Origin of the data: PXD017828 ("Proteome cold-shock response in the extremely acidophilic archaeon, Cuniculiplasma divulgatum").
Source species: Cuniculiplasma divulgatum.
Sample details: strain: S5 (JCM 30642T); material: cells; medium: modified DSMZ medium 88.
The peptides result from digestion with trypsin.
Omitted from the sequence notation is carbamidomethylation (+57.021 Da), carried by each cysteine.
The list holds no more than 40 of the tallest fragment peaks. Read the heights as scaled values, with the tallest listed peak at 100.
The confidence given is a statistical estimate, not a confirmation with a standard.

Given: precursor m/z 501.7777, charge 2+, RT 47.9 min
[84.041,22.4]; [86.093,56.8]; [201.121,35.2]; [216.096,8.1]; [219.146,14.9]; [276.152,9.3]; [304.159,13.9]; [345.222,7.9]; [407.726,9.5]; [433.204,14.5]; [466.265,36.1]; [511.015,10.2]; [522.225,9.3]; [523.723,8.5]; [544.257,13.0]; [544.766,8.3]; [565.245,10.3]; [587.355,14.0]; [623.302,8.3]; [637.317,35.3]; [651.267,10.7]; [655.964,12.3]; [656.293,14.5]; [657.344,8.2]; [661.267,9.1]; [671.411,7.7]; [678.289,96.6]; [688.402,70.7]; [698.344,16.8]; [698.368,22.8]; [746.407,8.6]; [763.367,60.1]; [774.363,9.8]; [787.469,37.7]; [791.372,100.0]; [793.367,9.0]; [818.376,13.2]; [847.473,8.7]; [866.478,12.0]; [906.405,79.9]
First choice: NTVTIELGR 90%
Mods: none; Formula: C42H75N13O15; Precursor mass error: -9.7 ppm; Matched intensity: 15%; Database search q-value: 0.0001; Measured neutral mass: 1001.541 Da
Annotated peaks: 688.40 (y6); 787.47 (y7); 587.36 (y5); 216.10 (b2); 345.22 (y3)